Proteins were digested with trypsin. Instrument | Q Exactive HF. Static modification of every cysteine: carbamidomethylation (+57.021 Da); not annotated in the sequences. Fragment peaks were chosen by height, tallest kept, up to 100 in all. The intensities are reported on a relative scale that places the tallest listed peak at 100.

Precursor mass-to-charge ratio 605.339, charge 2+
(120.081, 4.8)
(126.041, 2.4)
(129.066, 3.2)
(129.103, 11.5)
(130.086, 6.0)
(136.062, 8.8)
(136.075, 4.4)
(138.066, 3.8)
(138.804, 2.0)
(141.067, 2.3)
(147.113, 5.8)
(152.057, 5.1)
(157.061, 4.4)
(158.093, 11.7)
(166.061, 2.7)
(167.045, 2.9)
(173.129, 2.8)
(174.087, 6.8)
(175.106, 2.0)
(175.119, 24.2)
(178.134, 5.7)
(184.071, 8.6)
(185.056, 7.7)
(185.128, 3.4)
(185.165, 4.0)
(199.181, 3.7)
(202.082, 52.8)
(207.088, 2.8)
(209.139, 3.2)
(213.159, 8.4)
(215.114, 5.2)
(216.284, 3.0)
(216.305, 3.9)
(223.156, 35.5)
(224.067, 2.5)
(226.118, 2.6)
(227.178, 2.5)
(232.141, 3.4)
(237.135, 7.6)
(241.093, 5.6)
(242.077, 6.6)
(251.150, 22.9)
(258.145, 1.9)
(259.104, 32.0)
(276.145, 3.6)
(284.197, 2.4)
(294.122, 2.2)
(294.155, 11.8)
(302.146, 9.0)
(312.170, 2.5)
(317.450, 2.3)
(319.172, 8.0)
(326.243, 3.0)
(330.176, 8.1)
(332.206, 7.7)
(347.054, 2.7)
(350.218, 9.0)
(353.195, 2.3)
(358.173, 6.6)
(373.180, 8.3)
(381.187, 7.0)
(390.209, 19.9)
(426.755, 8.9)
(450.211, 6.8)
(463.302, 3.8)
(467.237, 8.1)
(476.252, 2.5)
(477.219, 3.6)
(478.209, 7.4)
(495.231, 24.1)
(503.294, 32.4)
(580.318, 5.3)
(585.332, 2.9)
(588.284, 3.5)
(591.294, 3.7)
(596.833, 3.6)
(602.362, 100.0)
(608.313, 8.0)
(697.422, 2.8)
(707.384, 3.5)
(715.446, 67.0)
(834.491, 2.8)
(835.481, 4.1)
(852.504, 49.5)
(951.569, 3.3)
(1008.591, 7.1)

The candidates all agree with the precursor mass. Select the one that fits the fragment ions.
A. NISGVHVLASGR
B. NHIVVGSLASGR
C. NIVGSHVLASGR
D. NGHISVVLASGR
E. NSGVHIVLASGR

E.

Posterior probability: 0.99
Identified fragments:
158.093 y1-NH3
174.087 a2
175.119 y1
184.071 b2-H2O
185.056 b2-NH3
185.128 int. LA
185.165 int. IV-CO
202.082 b2
209.139 int. VH-CO
213.159 int. IV
215.114 y2-NH3
223.156 int. HI-CO
232.141 y2
237.135 int. VH
241.093 b3-H2O
242.077 b3-NH3
251.150 int. HI
259.104 b3
284.197 int. VLA
294.155 int. GVH
302.146 y3-NH3
319.172 y3
326.243 int. IVL
330.176 a4
350.218 int. VHI
358.173 b4
373.180 y4-NH3
381.187 int. SGVH
390.209 y4
426.755 y8 2+
463.302 int. HIVL
467.237 a5
477.219 b5-H2O
478.209 b5-NH3
495.231 b5
503.294 y5
580.318 a6
585.332 y6-NH3
591.294 b6-NH3
596.833 precursor-NH3 2+
602.362 y6
608.313 b6
707.384 b7
715.446 y7
834.491 y8-H2O
835.481 y8-NH3
852.504 y8
951.569 y9
1008.591 y10